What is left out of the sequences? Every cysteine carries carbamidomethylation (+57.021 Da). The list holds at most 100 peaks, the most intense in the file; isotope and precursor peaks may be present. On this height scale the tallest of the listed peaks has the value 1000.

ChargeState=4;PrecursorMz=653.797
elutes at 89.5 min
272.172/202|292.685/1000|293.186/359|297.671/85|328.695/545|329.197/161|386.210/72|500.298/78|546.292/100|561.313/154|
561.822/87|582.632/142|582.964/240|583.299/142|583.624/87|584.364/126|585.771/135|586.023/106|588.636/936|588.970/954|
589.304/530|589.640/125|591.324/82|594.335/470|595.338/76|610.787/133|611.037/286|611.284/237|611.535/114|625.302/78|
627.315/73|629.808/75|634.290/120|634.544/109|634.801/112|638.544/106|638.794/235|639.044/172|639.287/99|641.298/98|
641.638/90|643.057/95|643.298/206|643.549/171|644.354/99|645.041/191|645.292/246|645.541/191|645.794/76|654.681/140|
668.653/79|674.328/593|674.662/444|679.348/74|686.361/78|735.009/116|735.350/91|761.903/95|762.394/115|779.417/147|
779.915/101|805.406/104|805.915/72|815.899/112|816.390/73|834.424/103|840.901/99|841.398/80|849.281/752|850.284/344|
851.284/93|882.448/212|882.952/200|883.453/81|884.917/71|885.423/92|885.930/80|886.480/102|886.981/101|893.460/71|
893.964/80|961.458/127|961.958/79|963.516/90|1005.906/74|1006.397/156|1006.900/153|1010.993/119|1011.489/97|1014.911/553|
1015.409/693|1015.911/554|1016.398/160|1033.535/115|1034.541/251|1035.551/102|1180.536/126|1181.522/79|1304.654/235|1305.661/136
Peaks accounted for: no ion series assigned
Call: none found
Observed mass: 2611.159 Da

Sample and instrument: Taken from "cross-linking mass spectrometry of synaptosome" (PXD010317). The sample under study is from Mus musculus. The sample: run type: fraction series; strain: C57BL/6; material: hippocampus; extract: synaptosome fraction; treatment: DSSO cross-linking; fraction: SCX fraction 18. The proteins were cleaved with trypsin. Run on LTQ Orbitrap Elite, fragmented with CID.